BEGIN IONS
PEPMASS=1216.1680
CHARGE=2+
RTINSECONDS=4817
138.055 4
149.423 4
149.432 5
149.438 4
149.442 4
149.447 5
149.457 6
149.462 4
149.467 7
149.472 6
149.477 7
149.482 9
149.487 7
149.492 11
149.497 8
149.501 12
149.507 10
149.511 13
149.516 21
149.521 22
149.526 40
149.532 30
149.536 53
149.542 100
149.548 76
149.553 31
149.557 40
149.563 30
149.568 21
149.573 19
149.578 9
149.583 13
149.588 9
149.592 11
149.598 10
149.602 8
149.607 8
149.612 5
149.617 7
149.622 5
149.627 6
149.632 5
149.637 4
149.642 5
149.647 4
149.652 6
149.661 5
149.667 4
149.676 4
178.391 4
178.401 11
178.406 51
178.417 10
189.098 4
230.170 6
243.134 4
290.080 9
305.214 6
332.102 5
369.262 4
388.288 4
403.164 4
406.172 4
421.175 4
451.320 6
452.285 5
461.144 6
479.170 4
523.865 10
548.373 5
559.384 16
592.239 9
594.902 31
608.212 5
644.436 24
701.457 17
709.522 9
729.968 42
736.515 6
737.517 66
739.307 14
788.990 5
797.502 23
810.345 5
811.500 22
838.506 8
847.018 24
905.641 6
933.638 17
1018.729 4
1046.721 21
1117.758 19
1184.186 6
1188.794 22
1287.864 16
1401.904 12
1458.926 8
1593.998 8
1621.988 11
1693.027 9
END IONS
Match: [TMTpro]-K[TMTpro]PVIAAVNGYAFGGGC[Carbamidomethyl]EL
Certainty: near certain
Lower-ranked matches: none close
Chemical formula: C98[13C]14H177N23[15N]4O30S; Precursor error: -0.5 ppm; Explained intensity: 28%; Bond coverage: 12 of 17; Observed mass: 2430.321 Da
Labelled peaks: {"b1": 737.517, "b9^2": 729.968, "b11^2": 847.018, "b10^2": 811.500, "b6": 1188.794, "b4": 1046.721, "b5": 1117.758, "b3": 933.638, "b7": 1287.864, "y7": 739.307, "b8": 1401.904, "b10": 1621.988, "a1": 709.522, "b11": 1693.027, "y6": 592.239, "a10": 1593.998, "b11-NH3^2": 838.506, "b9": 1458.926, "a3": 905.641, "cleaved tag": 305.214, "int. PVIAA": 452.285, "int. GGGC[Carbamidomethyl]": 332.102, "y8": 810.345, "y3": 421.175, "int. NGYA": 406.172, "a4": 1018.729, "y2-H2O": 243.134, "y3-H2O": 403.164}

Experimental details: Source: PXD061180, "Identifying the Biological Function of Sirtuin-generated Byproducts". This sample is of Homo sapiens origin. Sample details: strain: HCT116; material: cell lysate; extract: soluble fraction after 48-58 °C heat gradient; multiplexed treatments: water control, O-acetyl-ADP-ribose, ADP-ribose, nicotinamide, NAD, AMP (1 mM each). The proteins underwent trypsin digestion. The measurements used Orbitrap Fusion Lumos as the mass spectrometer and HCD for fragmentation.